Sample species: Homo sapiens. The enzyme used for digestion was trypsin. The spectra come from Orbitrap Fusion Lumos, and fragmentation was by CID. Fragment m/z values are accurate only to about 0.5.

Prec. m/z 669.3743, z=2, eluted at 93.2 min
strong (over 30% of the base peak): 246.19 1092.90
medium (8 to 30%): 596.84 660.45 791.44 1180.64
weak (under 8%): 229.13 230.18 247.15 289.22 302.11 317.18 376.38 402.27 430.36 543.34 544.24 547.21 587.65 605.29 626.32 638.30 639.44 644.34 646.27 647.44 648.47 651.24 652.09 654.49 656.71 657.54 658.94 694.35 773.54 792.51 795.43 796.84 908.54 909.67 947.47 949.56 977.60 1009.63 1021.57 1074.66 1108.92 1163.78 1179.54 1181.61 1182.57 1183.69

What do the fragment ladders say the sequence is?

The uncharged mass of the precursor at m/z 669.3743 (2+) is 1336.734 Da.

The y ions, taken from the C-terminus, build up from water plus a proton (19.018):
y2 246.19: +227.17 = a gap that could be A + R, or L/I + N, or Q + V
y? 795.43: +549.24 = a gap (residues unknown)
y? 908.54: +113.11 = L/I
y? 1021.57: +113.03 = L/I
MH+ exceeds the last y ion by 316.17, corresponding to S with the terminal +229.16

In the b series, reading runs from the N-terminus and begins at a proton (1.007):
b1 317.18: +316.17 = S with the terminal +229.16
b2 430.36: +113.18 = L/I
b3 543.34: +112.98 = L/I
b4 644.34: +101.00 = T
b5 791.44: +147.10 = F
b6 977.60: +186.16 = W
b? 1163.78: +186.18 = a gap that could be W, or A + D, or E + G, or S + V
Mass difference, last b ion to MH+ minus H2O: 155.95 = R

b 977.60 plus y 246.19 differs from the neutral mass plus two protons by 114.96 = D
b 1163.78 plus y 246.19 differs from the neutral mass plus two protons by 71.22 = A

The matching peptide is (tmt)-SILTFWDAR; 1336.734 Da is its calculated mass. The mass differences alone cannot distinguish L from I.

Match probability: 0.99
Fragment annotation:
m/z 229.13: y2-17
m/z 246.19: y2
m/z 317.18: b1
m/z 430.36: b2
m/z 543.34: b3
m/z 544.24: b3 iso1
m/z 644.34: b4
m/z 660.45: p-18(2+)
m/z 773.54: b5-18
m/z 791.44: b5
m/z 792.51: b5 iso1
m/z 795.43: y6
m/z 908.54: y7
m/z 909.67: y7 iso1
m/z 977.60: b6
m/z 1021.57: y8
m/z 1163.78: b8